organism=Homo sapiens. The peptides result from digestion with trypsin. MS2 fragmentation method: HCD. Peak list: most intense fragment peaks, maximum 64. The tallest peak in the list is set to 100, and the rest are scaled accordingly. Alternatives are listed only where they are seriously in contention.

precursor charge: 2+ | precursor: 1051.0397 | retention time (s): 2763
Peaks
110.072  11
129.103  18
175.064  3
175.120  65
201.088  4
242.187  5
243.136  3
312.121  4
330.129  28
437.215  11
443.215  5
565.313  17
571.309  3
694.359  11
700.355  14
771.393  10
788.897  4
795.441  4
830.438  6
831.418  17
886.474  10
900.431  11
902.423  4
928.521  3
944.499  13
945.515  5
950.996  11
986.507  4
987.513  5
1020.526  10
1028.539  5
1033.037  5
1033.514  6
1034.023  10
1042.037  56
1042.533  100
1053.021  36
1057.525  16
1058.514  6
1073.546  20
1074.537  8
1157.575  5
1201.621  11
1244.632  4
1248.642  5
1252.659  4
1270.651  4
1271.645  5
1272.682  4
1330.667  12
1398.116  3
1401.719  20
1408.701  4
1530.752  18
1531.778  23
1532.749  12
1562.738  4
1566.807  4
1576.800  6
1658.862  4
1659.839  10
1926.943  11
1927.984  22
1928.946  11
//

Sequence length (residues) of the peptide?
The peptide has 17 residues.

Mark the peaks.
imm. H (110.072); y1 (175.120); b2 (201.088); int(LK) (242.187); int(EL) (243.136); b3-H2O (312.121); b3 (330.129); y3 (437.215); b4 (443.215); y4 (565.313); b5 (571.309); y5 (694.359); b6 (700.355); b7 (771.393); y6 (831.418); y14²⁺ (886.474); b8 (900.431); y7 (944.499); y15²⁺ (950.996); y16²⁺ (986.507); b9 (1028.539); p-H2O²⁺ (1042.037); p-NH3²⁺ (1042.533); y8 (1073.546); b10 (1157.575); y9 (1201.621); b11-H2O (1252.659); b11 (1270.651); b11 M+1 (1271.645); y10 (1330.667); y11 (1401.719); y12 (1530.752); y13 (1658.862); b16 (1926.943)

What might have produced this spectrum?
EAELKEAEKELHEKFDR - very high, 99%

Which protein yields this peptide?
Septin-6 (SEPTIN6, Q14141), residues 354 to 370.

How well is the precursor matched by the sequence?
Error in ppm: +7.7 (calculated m/z 1051.0317).

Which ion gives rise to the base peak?
The m/z 1042.533 peak is p-NH3²⁺, meaning the whole peptide after loss of ammonia.

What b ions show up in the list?
b2, b3, b4, b5, b6, b7, b8, b9, b10, b11 and b16.